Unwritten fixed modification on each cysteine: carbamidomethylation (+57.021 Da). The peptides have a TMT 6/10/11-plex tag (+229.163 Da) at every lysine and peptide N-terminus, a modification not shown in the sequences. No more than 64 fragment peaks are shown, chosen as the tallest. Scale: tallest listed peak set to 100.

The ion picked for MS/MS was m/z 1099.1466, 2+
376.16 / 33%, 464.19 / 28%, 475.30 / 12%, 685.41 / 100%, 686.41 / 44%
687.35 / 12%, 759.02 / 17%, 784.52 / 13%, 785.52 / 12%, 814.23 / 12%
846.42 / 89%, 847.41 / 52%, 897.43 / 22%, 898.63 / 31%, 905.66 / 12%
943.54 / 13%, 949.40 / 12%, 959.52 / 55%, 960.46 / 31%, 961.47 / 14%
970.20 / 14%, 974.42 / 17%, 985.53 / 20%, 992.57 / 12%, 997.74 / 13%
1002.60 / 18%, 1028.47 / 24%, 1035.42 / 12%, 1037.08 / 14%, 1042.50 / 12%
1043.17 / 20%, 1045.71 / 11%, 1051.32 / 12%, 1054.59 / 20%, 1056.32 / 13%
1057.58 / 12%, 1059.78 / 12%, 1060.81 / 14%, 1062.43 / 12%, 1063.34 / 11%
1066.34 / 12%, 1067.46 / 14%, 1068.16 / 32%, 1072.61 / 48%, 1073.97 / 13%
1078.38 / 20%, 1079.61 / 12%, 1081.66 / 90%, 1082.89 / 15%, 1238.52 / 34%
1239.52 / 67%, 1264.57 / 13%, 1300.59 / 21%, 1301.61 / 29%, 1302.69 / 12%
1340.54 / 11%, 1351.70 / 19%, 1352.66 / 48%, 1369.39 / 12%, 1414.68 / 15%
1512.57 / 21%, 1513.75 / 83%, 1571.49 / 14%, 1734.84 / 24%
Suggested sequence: AYPLGDIPEDLVPLVK, 0.99
Modified residues: only the fixed ones; Monoisotopic mass: 2196.2812 Da; Intensity explained: 35%; Bond coverage: 8 of 15; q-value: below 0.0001; Protein: Vacuolar protein sorting-associated protein 8 homolog (Vps8, Q0P5W1); Location: 735-750; Precursor neutral mass: 2196.279 Da
Interpreted peaks:
376.16 → y1
464.19 → b2
475.30 → y2
685.41 → y4
686.41 → y4 isotope
784.52 → y5
846.42 → b6
847.41 → b6 isotope
897.43 → y6
959.52 → b7
960.46 → b7 isotope
1238.52 → y9
1300.59 → b10
1351.70 → y10

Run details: Species of origin: Mus musculus. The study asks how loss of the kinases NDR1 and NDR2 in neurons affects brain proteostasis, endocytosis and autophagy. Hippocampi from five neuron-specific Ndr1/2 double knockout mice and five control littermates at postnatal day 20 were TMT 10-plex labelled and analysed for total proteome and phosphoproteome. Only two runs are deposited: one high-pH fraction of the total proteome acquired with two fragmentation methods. Recorded for this sample: strain: C57BL/6J background; material: hippocampus; time: postnatal day 20; extract: total proteome (phospho-enrichment flow-through), high-pH reversed-phase fraction; tmt mix: 5 control and 5 Ndr1/2 double knockout hippocampi; fraction: high-pH fraction 4. The peptides come from proteins digested with trypsin. Data were collected with CID fragmentation on Orbitrap Eclipse. Fragment m/z values are accurate only to about 0.5.